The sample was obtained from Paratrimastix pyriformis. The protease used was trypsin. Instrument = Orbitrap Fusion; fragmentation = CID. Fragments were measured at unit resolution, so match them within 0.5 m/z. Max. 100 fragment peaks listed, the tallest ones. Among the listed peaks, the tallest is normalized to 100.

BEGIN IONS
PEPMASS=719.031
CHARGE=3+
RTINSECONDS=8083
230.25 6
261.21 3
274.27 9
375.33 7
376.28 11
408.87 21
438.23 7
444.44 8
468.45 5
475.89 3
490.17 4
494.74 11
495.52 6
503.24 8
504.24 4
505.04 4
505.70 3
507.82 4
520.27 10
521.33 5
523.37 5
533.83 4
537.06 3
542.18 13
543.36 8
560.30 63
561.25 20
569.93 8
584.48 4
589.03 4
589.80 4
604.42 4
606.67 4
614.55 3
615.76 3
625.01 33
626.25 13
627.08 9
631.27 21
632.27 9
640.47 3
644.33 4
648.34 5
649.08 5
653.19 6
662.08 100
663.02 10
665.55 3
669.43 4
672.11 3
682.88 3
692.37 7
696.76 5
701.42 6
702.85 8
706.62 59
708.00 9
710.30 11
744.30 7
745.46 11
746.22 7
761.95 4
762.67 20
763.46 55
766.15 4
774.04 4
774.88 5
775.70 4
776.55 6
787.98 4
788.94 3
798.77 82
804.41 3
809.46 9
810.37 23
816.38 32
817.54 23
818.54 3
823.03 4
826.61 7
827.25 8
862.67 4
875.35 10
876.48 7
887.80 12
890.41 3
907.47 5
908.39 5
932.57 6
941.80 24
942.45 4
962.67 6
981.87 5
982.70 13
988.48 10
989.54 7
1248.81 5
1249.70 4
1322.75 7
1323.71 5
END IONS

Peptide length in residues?
16 residues in total.

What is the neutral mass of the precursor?
Taking the proton mass 1.00728 off the m/z and then multiplying by 3 gives 2154.071 Da.

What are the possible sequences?
(+229.16)-ENC(+57.02)EIIMEYIAGQTVR
Match confidence: high

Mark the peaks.
- 798.77: b11^2
- 560.30: y5
- 706.62: b9^2
- 625.01: b8^2
- 941.80: b14^2
- 631.27: y6
- 561.25: y5 isotope
- 494.74: b6^2
- 988.48: b6
- 875.35: b5
- 632.27: y6 isotope
- 274.27: y2
- 827.25: b12^2
- 503.24: y4
- 375.33: y3
- 989.54: b6 isotope
- 876.48: b5 isotope
- 907.47: y8
- 761.95: y13^2

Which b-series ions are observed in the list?
b5, b6, b8, b9, b11, b12 and b14.

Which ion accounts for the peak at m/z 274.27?
m/z 274.27 is labelled y2, which refers to the last 2 residues (VR), charge 1+.

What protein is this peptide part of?
non-specific serine/threonine protein kinase (PAPYR_3434, A0ABQ8UMK4), residues 74 to 89.